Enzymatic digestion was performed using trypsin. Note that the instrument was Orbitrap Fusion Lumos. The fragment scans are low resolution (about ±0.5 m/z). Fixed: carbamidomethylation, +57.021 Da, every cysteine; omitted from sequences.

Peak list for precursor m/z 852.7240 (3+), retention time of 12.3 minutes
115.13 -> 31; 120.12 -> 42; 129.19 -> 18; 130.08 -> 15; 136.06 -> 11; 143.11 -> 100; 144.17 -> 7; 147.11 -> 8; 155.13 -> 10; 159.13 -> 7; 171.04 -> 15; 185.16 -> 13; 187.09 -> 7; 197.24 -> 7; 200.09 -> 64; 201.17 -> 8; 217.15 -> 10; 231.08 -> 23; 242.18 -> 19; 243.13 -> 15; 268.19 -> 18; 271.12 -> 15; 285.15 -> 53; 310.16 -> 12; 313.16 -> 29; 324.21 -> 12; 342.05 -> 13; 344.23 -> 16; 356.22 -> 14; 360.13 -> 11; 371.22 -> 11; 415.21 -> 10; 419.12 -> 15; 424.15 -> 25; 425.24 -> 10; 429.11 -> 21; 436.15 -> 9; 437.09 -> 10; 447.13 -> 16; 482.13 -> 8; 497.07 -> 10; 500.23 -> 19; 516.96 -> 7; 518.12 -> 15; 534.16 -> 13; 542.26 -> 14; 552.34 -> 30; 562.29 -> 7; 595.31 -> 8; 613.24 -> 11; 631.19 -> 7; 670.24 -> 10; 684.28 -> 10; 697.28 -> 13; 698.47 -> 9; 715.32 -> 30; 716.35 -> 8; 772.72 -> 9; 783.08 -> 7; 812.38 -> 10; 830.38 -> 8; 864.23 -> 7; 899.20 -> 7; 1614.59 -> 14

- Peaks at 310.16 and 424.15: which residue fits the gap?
  Taking the difference yields 113.99, in agreement with asparagine (N), residue mass 114.04.

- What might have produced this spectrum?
  AAGIASETEIAFFCEEDYKNYK
Confidence: confident

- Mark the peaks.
  115.13 (a2), 120.12 (immonium F), 136.06 (immonium Y), 143.11 (b2), 147.11 (y1), 200.09 (b3), 285.15 (a4), 310.16 (y2), 313.16 (b4), 356.22 (a5), 424.15 (y3), 425.24 (y3 isotope), 552.34 (y4), 697.28 (y5-18), 715.32 (y5), 716.35 (y5 isotope), 812.38 (b9-18 or y6-18), 830.38 (y6 or b9)

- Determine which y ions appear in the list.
  y1, y2, y3, y4 and y5.

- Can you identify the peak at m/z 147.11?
  The peak at m/z 147.11 is assigned to y1, which represents the last residue (K), charge 1+.

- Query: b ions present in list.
  b2, b3 and b4.

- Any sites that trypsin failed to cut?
  Missed cleavages: 1; C-terminal to K19.